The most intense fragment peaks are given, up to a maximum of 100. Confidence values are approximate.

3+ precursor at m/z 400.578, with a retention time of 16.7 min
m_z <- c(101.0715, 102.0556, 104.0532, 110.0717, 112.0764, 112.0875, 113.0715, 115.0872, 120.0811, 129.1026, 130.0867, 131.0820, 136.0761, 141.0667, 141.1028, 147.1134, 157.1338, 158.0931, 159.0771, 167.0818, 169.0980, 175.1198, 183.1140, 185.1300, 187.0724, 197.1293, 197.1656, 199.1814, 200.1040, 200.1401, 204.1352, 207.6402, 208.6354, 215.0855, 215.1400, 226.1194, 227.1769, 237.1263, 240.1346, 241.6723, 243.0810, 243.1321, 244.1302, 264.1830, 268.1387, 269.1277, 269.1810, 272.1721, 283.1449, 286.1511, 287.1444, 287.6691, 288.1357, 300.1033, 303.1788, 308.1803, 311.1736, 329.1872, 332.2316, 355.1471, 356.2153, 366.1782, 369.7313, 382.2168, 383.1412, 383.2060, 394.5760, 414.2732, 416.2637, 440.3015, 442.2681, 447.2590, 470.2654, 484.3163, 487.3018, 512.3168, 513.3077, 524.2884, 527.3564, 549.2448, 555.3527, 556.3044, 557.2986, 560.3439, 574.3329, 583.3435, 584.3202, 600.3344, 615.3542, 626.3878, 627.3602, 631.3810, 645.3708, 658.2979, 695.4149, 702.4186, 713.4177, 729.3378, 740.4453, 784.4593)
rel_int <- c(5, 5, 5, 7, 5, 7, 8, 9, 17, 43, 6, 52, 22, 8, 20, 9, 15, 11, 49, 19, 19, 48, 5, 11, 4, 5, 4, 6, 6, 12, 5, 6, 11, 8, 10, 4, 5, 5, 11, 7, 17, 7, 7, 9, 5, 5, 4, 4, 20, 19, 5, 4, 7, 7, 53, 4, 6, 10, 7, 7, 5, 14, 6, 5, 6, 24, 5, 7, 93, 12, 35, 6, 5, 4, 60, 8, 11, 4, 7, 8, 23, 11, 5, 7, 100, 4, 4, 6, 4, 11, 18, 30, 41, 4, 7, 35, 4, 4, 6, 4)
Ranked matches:
1) AKEILASAIQR, 99%
PTMs: none
Calculated monoisotopic mass: 1198.7034 Da
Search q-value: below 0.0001
Source protein: Ribonuclease Y (rny, Q728D2)
Position in protein: 189-199
Organism: Nitratidesulfovibrio vulgaris
Measured neutral mass: 1198.712 Da
Order taken from the database: A1-K2
Interpreted peaks: 101.0715 [Q immonium]; 102.0556 [E immonium]; 112.0875 [R-NH3 immonium]; 131.0820 [int. AS-CO]; 141.0667 [int. AS-H2O]; 157.1338 [int. LA-CO]; 158.0931 [y1-NH3]; 159.0771 [int. AS]; 175.1198 [y1]; 183.1140 [b2-NH3]; 185.1300 [int. LA]; 199.1814 [int. IL-CO]; 200.1401 [b2]; 208.6354 [y3++]; 227.1769 [int. IL]; 286.1511 [y2-NH3]; 287.6691 [y5++]; 303.1788 [y2]; 311.1736 [b3-H2O]; 329.1872 [b3]; 394.5760 [prec-H2O+++]; 414.2732 [a4]; 416.2637 [y3]; 442.2681 [b4]; 484.3163 [int. KEIL]; 487.3018 [y4]; 513.3077 [b10++]; 527.3564 [a5]; 555.3527 [b5]; 574.3329 [y5]; 626.3878 [b6]; 627.3602 [y6-H2O]; 645.3708 [y6]; 695.4149 [b7-H2O]; 713.4177 [b7]; 740.4453 [y7-H2O]; 784.4593 [b8]

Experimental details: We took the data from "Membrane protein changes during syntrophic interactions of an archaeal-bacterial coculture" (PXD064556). Organisms in this study: Nitratidesulfovibrio vulgaris str. Hildenborough and Methanococcus maripaludis S2. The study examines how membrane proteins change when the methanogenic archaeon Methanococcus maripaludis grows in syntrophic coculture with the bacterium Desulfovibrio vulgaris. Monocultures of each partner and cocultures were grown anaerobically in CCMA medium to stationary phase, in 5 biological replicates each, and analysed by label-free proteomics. Cleaved with trypsin. MS instrument: Orbitrap Exploris 480 | fragmentation: HCD.